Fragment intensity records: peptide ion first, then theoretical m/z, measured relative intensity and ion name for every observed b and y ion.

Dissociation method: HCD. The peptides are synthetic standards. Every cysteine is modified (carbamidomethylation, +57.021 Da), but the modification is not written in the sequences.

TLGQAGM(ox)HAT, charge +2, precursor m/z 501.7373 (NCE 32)
  120.066 : 42 y_1
  191.103 : 16 y_2
  215.139 : 479 b_2
  272.160 : 79 b_3
  328.162 : 256 y_3
  366.161 : 18 y_7++
  400.219 : 18 b_4
  451.213 : 42 y_9++
  471.256 : 15 b_5
  475.197 : 39 y_4
  532.218 : 235 y_5
  603.255 : 352 y_6
  731.314 : 23 y_7
  788.336 : 1000 y_8
  901.420 : 27 y_9

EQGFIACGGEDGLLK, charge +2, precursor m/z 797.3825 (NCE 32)
  147.113 : 249 y_1
  258.108 : 192 b_2
  260.197 : 114 y_2
  315.130 : 160 b_3
  373.281 : 47 y_3
  430.302 : 483 y_4
  462.198 : 108 b_4
  474.726 : 42 y_9++
  510.245 : 34 y_10++
  545.329 : 340 y_5
  575.282 : 48 b_5
  674.372 : 42 y_6
  731.393 : 101 y_7
  788.415 : 487 y_8
  948.445 : 494 y_9
  1019.483 : 1000 y_10
  1132.567 : 436 y_11
  1279.635 : 43 y_12
  1336.657 : 245 y_13

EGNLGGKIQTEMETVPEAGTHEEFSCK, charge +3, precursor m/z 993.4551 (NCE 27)
  147.113 : 60 y_1
  301.114 : 259 b_3
  307.143 : 55 y_2
  394.175 : 77 y_3
  414.198 : 67 b_4
  541.244 : 52 y_4
  547.732 : 33 y_9++
  564.288 : 115 b_11++
  583.251 : 71 y_10++
  629.808 : 39 b_12++
  656.336 : 95 b_7
  694.330 : 125 b_13++
  696.298 : 748 y_12++
  744.854 : 116 b_14++
  769.420 : 110 b_8
  796.357 : 38 y_14++
  799.329 : 49 y_6
  897.479 : 74 b_9
  936.388 : 90 y_7
  998.527 : 42 b_10
  1094.457 : 109 y_9
  1127.569 : 157 b_11
  1165.494 : 107 y_10
  1258.610 : 48 b_12
  1294.537 : 65 y_11
  1387.652 : 60 b_13
  1391.590 : 1000 y_12
  1488.700 : 52 b_14
  1490.658 : 70 y_13
  1587.768 : 77 b_15
  1591.706 : 33 y_14

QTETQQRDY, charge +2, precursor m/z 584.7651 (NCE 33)
  182.081 : 95 y_1
  230.114 : 242 b_2
  297.108 : 115 y_2
  355.167 : 25 y_5++
  359.156 : 43 b_3
  405.691 : 54 y_6++
  436.715 : 53 b_7++
  453.209 : 435 y_3
  460.204 : 16 b_4
  494.228 : 446 b_8++
  581.268 : 916 y_4
  709.326 : 713 y_5
  810.374 : 1000 y_6
  939.417 : 965 y_7
  987.449 : 16 b_8
  1040.464 : 318 y_8

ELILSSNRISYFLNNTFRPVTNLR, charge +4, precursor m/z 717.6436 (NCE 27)
  175.119 : 20 y_1
  243.134 : 281 b_2
  350.211 : 6 y_6++
  356.218 : 93 b_3
  457.259 : 9 b_8++
  469.302 : 14 b_4
  482.272 : 4 y_12+++
  501.796 : 9 y_8++
  531.295 : 11 y_13+++
  552.320 : 13 y_9++
  556.334 : 6 b_5
  585.649 : 5 y_14+++
  609.341 : 21 y_10++
  666.363 : 122 y_11++
  699.415 : 8 y_6
  704.388 : 11 y_17+++
  722.905 : 119 y_12++
  742.403 : 55 y_18+++
  771.413 : 255 y_19+++
  789.094 : 22 b_20+++
  796.439 : 136 y_13++
  800.424 : 1000 y_20+++
  838.119 : 886 y_21+++
  875.814 : 472 y_22+++
  877.970 : 72 y_14++
  913.508 : 22 y_23+++
  913.510 : 22 b_8
  921.487 : 97 y_15++
  978.029 : 12 y_16++
  1113.626 : 5 b_10

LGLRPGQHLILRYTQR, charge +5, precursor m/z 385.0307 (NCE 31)
  171.113 : 111 b_2
  175.119 : 165 y_1
  303.178 : 42 y_2
  400.572 : 246 y_9+++
  404.225 : 40 y_3
  418.741 : 189 y_6++
  430.248 : 117 b_8++
  475.283 : 807 y_7++
  486.791 : 26 b_9++
  494.616 : 70 y_12+++
  531.825 : 1000 y_8++
  546.650 : 105 y_13+++
  567.289 : 64 y_4
  600.354 : 407 y_9++
  692.894 : 49 y_11++
  722.431 : 33 b_7

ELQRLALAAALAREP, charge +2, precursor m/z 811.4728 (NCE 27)
  116.071 : 45 y_1
  519.309 : 44 b_10++
  527.294 : 88 b_4
  656.373 : 58 y_6
  689.420 : 440 b_13++
  727.410 : 58 y_7
  746.952 : 527 y_14++
  753.941 : 1000 b_14++
  798.447 : 103 y_8
  895.536 : 48 b_8
  911.531 : 85 y_9
  982.568 : 77 y_10
  1037.610 : 75 b_10
  1095.652 : 75 y_11